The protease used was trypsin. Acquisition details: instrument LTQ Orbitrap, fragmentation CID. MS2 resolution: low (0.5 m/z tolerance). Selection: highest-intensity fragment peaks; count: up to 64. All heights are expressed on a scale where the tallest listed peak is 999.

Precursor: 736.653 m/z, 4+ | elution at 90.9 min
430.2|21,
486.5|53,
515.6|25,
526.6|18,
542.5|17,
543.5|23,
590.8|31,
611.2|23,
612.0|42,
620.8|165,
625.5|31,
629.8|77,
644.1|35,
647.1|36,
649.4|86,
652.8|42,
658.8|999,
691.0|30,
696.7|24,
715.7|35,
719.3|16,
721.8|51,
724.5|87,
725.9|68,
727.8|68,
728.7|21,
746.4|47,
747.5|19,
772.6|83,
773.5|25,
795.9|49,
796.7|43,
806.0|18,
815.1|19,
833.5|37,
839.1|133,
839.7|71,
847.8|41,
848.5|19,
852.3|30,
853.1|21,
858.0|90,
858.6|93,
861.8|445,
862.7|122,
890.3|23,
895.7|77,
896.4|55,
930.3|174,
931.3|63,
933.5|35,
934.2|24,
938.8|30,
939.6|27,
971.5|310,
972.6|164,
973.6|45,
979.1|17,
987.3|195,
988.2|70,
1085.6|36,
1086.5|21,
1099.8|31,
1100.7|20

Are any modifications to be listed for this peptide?
No reportable modification.

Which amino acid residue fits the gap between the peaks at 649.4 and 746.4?
The step is 97.0; proline (P) has residue mass 97.1 and matches it.

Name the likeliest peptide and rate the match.
1. SQVDIRPIRDVTPLMHNPQPFEILK 0.98

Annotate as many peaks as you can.
658.8 -> b17 3+ | 861.8 -> b15 2+ | 971.5 -> y8 | 987.3 -> b17 2+ | 930.3 -> b16 2+ | 972.6 -> y8 13C | 839.1 -> y21 3+ | 858.0 -> b22 3+ | 649.4 -> y5 | 795.9 -> b14 2+ | 746.4 -> y6 | 1085.6 -> y9 | 430.2 -> b4 | 1086.5 -> y9 13C | 747.5 -> y6 13C

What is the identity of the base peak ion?
The peak at m/z 658.8 is b17 3+: the first 17 residues (SQVDIRPIRDVTPLMHN), charge 3+.

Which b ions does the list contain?
b4, b14, b15, b16, b17 and b22.